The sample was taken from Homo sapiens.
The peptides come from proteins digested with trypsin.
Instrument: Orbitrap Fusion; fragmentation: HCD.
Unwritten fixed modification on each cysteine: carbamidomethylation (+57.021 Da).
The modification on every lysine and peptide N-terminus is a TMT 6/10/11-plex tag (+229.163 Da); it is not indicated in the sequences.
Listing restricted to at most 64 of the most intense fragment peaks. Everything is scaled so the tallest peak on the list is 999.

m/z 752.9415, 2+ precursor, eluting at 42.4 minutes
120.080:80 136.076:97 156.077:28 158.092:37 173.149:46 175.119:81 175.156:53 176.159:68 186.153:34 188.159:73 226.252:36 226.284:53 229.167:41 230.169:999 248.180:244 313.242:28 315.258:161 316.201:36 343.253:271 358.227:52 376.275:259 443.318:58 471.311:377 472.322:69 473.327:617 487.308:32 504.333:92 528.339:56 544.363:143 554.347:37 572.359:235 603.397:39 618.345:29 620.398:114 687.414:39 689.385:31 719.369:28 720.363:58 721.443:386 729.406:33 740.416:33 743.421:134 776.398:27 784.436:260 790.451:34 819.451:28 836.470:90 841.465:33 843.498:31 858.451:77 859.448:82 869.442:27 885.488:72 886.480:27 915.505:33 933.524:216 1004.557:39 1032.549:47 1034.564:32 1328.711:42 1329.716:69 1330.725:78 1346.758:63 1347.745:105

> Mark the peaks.
376.28 = y1; 473.33 = y2; 620.40 = y3; 721.44 = y4; 836.47 = y5; 933.52 = y6; 1034.56 = y7; 343.25 = b1; 471.31 = b2; 572.36 = b3; 784.44 = b5; 885.49 = b6; 1032.55 = b7; 819.45 = y5-NH3; 915.51 = y6-H2O; 554.35 = b3-H2O; 315.26 = a1; 443.32 = a2; 544.36 = a3; 1004.56 = a7; 120.08 = immonium F; 230.17 = tag ion

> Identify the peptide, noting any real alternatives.
LQTPN[+0.9840]TFPK - confident